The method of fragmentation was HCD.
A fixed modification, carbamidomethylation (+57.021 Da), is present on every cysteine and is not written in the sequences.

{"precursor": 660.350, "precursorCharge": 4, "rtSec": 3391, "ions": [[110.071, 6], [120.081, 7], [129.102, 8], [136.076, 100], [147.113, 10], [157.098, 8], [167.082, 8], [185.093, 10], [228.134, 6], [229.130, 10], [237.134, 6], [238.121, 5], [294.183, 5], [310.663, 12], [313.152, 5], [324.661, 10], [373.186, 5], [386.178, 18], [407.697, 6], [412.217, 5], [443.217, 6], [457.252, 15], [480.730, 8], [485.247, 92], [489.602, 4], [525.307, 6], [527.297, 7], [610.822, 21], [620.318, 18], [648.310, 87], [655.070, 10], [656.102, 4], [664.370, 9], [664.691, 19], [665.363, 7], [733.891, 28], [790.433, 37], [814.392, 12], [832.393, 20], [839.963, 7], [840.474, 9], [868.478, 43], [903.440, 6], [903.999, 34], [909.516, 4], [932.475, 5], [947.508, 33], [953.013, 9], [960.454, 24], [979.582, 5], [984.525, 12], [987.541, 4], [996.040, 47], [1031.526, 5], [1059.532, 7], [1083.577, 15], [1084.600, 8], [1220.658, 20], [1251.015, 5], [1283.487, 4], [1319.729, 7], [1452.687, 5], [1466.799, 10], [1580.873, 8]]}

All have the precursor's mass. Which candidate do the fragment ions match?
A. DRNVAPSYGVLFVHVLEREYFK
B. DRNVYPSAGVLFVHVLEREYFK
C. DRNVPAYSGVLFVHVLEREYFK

B; DRNVYPSAGVLFVHVLEREYFK.

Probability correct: 0.99
Matched peaks: imm. Y = 136.08; b4 = 485.25; b5 = 648.31; y17(2+) = 996.04; y14(2+) = 868.48; y12(2+) = 790.43; y15(2+) = 904.00; y16(2+) = 947.51; y11(2+) = 733.89; b9 = 960.45; y9(2+) = 610.82; y9 = 1220.66; b7 = 832.39; a5 = 620.32; b3 = 386.18; y8 = 1083.58; y3 = 457.25; b7-H2O = 814.39; y7 = 984.53; y11 = 1466.80; internal-PS = 185.09; y3(2+) = 229.13; y1 = 147.11; b5(2+) = 324.66; y17(3+) = 664.37; b9(2+) = 480.73; internal-GV = 157.10; internal-PS-H2O = 167.08; y1-H2O = 129.10; b10 = 1059.53; y13(2+) = 839.96; y10 = 1319.73; imm. F = 120.08; y12(3+) = 527.30; internal-VH = 237.13; imm. H = 110.07; internal-AGV = 228.13; b8 = 903.44; internal-PSAGVL = 525.31; b8-H2O(2+) = 443.22; b7-H2O(2+) = 407.70; internal-PSAG = 313.15; internal-PSAGV = 412.22; y2 = 294.18; b6(2+) = 373.19; a10 = 1031.53; y17-NH3(2+) = 987.54; precursor-NH3(4+) = 656.10; y11(3+) = 489.60